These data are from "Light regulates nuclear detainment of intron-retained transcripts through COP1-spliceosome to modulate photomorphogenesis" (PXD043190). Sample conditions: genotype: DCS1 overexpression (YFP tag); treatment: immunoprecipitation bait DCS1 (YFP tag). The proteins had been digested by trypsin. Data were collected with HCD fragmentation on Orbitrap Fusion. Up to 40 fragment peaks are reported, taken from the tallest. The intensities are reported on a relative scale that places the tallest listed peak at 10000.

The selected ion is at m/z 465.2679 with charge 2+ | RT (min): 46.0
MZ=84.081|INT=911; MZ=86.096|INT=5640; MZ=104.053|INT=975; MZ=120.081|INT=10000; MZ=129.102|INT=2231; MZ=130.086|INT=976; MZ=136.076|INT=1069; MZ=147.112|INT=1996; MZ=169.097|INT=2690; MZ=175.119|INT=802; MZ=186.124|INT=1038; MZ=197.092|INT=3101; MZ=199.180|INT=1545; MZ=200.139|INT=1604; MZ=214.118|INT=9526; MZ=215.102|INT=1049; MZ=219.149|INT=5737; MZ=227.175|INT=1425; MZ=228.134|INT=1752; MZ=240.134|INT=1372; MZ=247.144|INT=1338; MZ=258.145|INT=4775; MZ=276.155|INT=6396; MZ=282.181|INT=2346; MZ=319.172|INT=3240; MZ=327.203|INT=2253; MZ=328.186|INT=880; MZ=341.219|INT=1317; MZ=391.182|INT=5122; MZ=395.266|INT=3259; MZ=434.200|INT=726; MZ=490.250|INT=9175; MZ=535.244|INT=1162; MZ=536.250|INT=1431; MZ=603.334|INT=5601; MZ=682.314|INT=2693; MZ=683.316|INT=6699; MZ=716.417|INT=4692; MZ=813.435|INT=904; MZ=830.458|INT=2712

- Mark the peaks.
  - y1, 147.112
- y2, 276.155
- y3, 391.182
- y4, 490.250
- y5, 603.334
- y6, 716.417
- y7, 830.458
- b2, 214.118
- b3, 327.203
- y1-H2O, 129.102
- y1-NH3, 130.086
- y2-H2O, 258.145
- y7-NH3, 813.435
- b2-NH3, 197.092
- a2, 186.124
- internal LI-CO, 199.180
- internal NL-CO, 200.139
- internal VD, 215.102
- internal LI, 227.175
- internal NL, 228.134
- internal IVD, 328.186
- internal NLI, 341.219
- Imm-K-NH3, 84.081
- Imm-L/I, 86.096

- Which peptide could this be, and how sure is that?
  VNLIVDEK
ID confidence: 0.99

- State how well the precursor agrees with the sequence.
  The calculated m/z is 465.2687, so the error is -1.8 ppm.